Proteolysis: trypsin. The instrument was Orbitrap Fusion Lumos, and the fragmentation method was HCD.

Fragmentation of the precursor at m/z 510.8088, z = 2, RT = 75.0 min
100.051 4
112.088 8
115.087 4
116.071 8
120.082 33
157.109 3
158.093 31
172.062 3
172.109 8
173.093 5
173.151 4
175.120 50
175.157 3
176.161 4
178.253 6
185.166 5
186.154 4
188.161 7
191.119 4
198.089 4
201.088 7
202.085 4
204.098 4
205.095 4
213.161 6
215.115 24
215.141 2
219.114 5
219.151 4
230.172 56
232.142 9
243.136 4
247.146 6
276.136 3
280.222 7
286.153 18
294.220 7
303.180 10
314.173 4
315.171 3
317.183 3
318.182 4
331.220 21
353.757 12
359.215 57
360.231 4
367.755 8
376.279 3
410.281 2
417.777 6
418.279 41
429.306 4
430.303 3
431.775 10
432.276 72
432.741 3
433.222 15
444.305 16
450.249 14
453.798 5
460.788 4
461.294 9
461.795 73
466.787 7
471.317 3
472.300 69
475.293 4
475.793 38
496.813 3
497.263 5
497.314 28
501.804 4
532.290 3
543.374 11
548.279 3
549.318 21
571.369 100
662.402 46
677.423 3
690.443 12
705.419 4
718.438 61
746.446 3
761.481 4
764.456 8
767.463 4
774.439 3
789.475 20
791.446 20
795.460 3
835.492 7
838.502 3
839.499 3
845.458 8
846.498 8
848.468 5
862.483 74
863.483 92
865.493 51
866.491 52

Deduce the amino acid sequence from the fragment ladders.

A neutral mass of 1019.603 Da follows from the precursor at m/z 510.8088 with charge 2+.

y series, read from the C-terminus, starting from water plus a proton (19.018):
y1 175.120: +156.102 = R
y2 232.142: +57.022 = G
y3 303.180: +71.038 = A
y4 450.249: +147.069 = F
y5 549.318: +99.069 = V
y6 662.402: +113.084 = L/I
Delta (MH+ - last y): 358.21 = E with the terminal +229.16

The b series is read from the N-terminus and starts from a proton (1.007):
b1 359.215: +358.208 = E with the terminal +229.16
b2 472.300: +113.085 = L/I
b3 571.369: +99.069 = V
b4 718.438: +147.069 = F
b5 789.475: +71.037 = A
b6 846.498: +57.023 = G
Spacing between the final b ion and MH+ minus water: 156.10 = R

Result: [+229.1629]-EIVFAGR, 1019.597 Da (calculated). Caveat: nothing in these steps tells L from I.

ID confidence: 0.99
Fragment matches: imm. R-NH3 (112.088), imm. F (120.082), y1-H2O (157.109), y1-NH3 (158.093), y1 (175.120), internal-IV-CO (185.166), internal-FA-CO (191.119), internal-IV (213.161), y2-NH3 (215.115), internal-FA (219.114), internal-VF-CO (219.151), intact tag (230.172), y2 (232.142), internal-VF (247.146), internal-FAG (276.136), y3-NH3 (286.153), y3 (303.180), internal-VFA (318.182), a1 (331.220), b1 (359.215), internal-IVF (360.231), y4-NH3 (433.222), a2 (444.305), y4 (450.249), b2 (472.300), parent-H2O++ (501.804), y5-NH3 (532.290), a3 (543.374), y5 (549.318), b3 (571.369), y6 (662.402), a4 (690.443), b4 (718.438), a5 (761.481), b5 (789.475), b6 (846.498)